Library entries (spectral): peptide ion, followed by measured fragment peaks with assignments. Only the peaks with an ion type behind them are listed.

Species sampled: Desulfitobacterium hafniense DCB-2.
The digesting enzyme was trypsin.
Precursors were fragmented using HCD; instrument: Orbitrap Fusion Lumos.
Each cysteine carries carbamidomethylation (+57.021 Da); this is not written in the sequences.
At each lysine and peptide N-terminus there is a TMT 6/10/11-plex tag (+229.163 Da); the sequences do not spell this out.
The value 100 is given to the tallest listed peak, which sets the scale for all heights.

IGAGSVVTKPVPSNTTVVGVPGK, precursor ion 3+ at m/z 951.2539
Peak: 230.172 / 74 "intact tag"
Peak: 299.138 / 6 "internal PSN"
Peak: 315.262 / 12 "a1"
Peak: 343.258 / 12 "b1"
Peak: 376.280 / 14 "y1"
Peak: 400.186 / 5 "internal PSNT"
Peak: 400.280 / 8 "b2"
Peak: 433.302 / 6 "y2"
Peak: 443.322 / 5 "a3"
Peak: 471.318 / 8 "b3"
Peak: 528.340 / 6 "b4"
Peak: 530.356 / 100 "y3"
Peak: 587.378 / 5 "a5"
Peak: 615.372 / 16 "b5"
Peak: 629.425 / 6 "y4"
Peak: 636.414 / 29 "b9 2+"
Peak: 684.943 / 5 "b10 2+"
Peak: 686.447 / 25 "y5"
Peak: 714.442 / 20 "b6"
Peak: 734.475 / 18 "b11 2+"
Peak: 785.516 / 16 "y6"
Peak: 813.511 / 18 "b7"
Peak: 883.541 / 5 "b14 2+"
Peak: 896.549 / 4 "b8-H2O"
Peak: 914.560 / 9 "b8"
Peak: 976.085 / 4 "b16-NH3 2+"
Peak: 1271.819 / 8 "b9"
Peak: 1467.943 / 4 "b11"
Chance of being right: 99%

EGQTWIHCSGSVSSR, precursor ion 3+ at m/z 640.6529
Peak: 110.072 / 88 "imm(H)"
Peak: 158.094 / 7 "y1-NH3"
Peak: 159.093 / 84 "imm(W)"
Peak: 175.121 / 19 "y1"
Peak: 230.172 / 11 "intact tag"
Peak: 245.127 / 6 "y2-NH3"
Peak: 251.153 / 7 "internal IH"
Peak: 298.100 / 16 "internal HC"
Peak: 332.160 / 9 "y3-NH3"
Peak: 349.186 / 7 "y3"
Peak: 359.217 / 9 "b1"
Peak: 416.239 / 9 "b2"
Peak: 488.721 / 14 "y9 2+"
Peak: 516.303 / 12 "a3"
Peak: 544.299 / 42 "b3"
Peak: 592.310 / 19 "y6"
Peak: 617.352 / 23 "a4"
Peak: 627.336 / 23 "b4-H2O"
Peak: 645.347 / 91 "b4"
Peak: 661.333 / 6 "y7-H2O"
Peak: 679.343 / 49 "y7"
Peak: 803.432 / 42 "a5"
Peak: 813.416 / 13 "b5-H2O"
Peak: 821.363 / 5 "y8-H2O"
Peak: 822.356 / 6 "y8-NH3"
Peak: 831.428 / 77 "b5"
Peak: 839.374 / 100 "y8"
Peak: 916.517 / 11 "a6"
Peak: 944.512 / 35 "b6"
Peak: 959.414 / 8 "y9-NH3"
Peak: 976.434 / 60 "y9"
Peak: 1089.518 / 13 "y10"
Chance of being right: 99%

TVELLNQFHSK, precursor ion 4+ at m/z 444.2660
Peak: 102.056 / 10 "imm(E)"
Peak: 110.072 / 21 "imm(H)"
Peak: 120.082 / 5 "imm(F)"
Peak: 225.100 / 4 "internal HS"
Peak: 228.136 / 5 "internal LN"
Peak: 230.172 / 27 "intact tag"
Peak: 243.111 / 20 "internal NQ"
Peak: 285.137 / 8 "internal FH"
Peak: 291.684 / 8 "y3-H2O 2+"
Peak: 300.690 / 18 "y3 2+"
Peak: 303.226 / 12 "a1"
Peak: 331.221 / 60 "b1"
Peak: 356.196 / 6 "internal LNQ"
Peak: 374.225 / 6 "y4 2+"
Peak: 376.279 / 22 "y1"
Peak: 390.180 / 6 "internal NQF"
Peak: 402.295 / 15 "a2"
Peak: 412.279 / 4 "b2-H2O"
Peak: 429.742 / 6 "y5-NH3 2+"
Peak: 430.290 / 52 "b2"
Peak: 463.312 / 75 "y2"
Peak: 486.763 / 5 "y6-NH3 2+"
Peak: 495.276 / 12 "y6 2+"
Peak: 531.339 / 19 "a3"
Peak: 551.818 / 5 "y7 2+"
Peak: 559.334 / 100 "b3"
Peak: 582.361 / 6 "y3-H2O"
Peak: 600.372 / 41 "y3"
Peak: 644.423 / 7 "a4"
Peak: 672.418 / 24 "b4"
Peak: 747.441 / 17 "y4"
Chance of being right: 99%

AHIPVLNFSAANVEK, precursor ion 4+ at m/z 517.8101
Peak: 110.072 / 9 "imm(H)"
Peak: 120.082 / 21 "imm(F)"
Peak: 169.135 / 18 "internal PV-CO"
Peak: 186.089 / 6 "internal AN"
Peak: 197.130 / 14 "internal PV"
Peak: 230.172 / 22 "intact tag"
Peak: 276.181 / 6 "b3 2+"
Peak: 301.210 / 10 "b1"
Peak: 310.215 / 7 "internal IPV"
Peak: 324.708 / 22 "b4 2+"
Peak: 374.243 / 54 "b5 2+"
Peak: 376.279 / 79 "y1"
Peak: 424.259 / 13 "internal PVLN"
Peak: 430.785 / 26 "b6 2+"
Peak: 438.270 / 58 "b2"
Peak: 487.311 / 14 "y2-H2O"
Peak: 487.807 / 62 "b7 2+"
Peak: 505.323 / 86 "y2"
Peak: 523.360 / 11 "a3"
Peak: 551.356 / 100 "b3"
Peak: 561.342 / 19 "b8 2+"
Peak: 595.853 / 24 "b9-H2O 2+"
Peak: 604.392 / 17 "y3"
Peak: 631.372 / 7 "b10-H2O 2+"
Peak: 701.410 / 8 "y4-NH3"
Peak: 718.437 / 11 "y4"
Peak: 747.478 / 24 "b5"
Peak: 860.564 / 14 "b6"
Peak: 974.608 / 6 "b7"
Chance of being right: 99%

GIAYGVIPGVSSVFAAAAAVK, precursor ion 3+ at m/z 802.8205
Peak: 120.082 / 6 "imm(F)"
Peak: 155.083 / 16 "internal PG"
Peak: 230.172 / 20 "intact tag"
Peak: 254.153 / 14 "internal PGV"
Peak: 341.185 / 9 "internal PGVS"
Peak: 376.280 / 39 "y1"
Peak: 471.318 / 6 "b3"
Peak: 475.349 / 22 "y2"
Peak: 546.386 / 19 "y3"
Peak: 617.425 / 20 "y4"
Peak: 634.385 / 6 "b4"
Peak: 688.463 / 20 "y5"
Peak: 691.404 / 33 "b5"
Peak: 759.500 / 14 "y6"
Peak: 762.476 / 12 "a6"
Peak: 790.474 / 59 "b6"
Peak: 830.536 / 9 "y7"
Peak: 875.561 / 5 "a7"
Peak: 903.559 / 100 "b7"
Peak: 977.607 / 9 "y8"
Peak: 1312.754 / 6 "b12-H2O"
Chance of being right: 99%